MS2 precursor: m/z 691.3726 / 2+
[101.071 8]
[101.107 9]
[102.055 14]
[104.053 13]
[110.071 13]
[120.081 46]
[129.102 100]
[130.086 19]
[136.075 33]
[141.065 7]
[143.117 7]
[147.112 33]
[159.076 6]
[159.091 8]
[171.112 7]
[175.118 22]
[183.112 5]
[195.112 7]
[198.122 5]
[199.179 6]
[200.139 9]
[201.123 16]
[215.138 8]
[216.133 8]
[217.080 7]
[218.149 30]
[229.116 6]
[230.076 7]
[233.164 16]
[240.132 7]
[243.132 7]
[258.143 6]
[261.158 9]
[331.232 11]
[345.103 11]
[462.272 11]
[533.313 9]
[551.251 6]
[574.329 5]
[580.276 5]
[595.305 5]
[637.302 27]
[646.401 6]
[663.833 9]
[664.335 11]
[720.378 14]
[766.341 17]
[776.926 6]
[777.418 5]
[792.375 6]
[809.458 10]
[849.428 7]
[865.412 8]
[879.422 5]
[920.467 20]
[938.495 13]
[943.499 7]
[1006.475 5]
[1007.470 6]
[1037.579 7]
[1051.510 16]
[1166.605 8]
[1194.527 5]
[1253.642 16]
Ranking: {"KSEVEYLAMLAK": "very high, 99%"}
Modified residues: none
Calculated mass: 1380.7323 Da
Error: -1.2 ppm
Matched intensity: 53%
Source protein: Ribosomal protein eL8/eL30/eS12/Gadd45 domain-containing protein (PTTT1_LOCUS45542, A0A8J9X7X1)
Observed mass: 1380.731 Da
Peak assignments:
147.112: y1
218.149: y2
331.232: y3
462.272: y4
533.313: y5
646.401: y6
809.458: y7
938.495: y8
1037.579: y9
1166.605: y10
1253.642: y11
216.133: b2
849.428: b7
920.467: b8
1051.510: b9
129.102: y1-H2O
130.086: y1-NH3
200.139: y2-H2O
201.123: y2-NH3
198.122: b2-H2O
101.107: a1
102.055: imm E
104.053: imm M
136.075: imm Y

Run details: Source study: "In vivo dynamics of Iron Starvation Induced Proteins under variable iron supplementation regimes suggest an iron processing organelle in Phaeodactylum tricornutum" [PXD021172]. Source species: Phaeodactylum tricornutum. Experimental condition: material: cells. The protein sample was treated with trypsin for digestion. MS/MS acquired on Q Exactive Plus.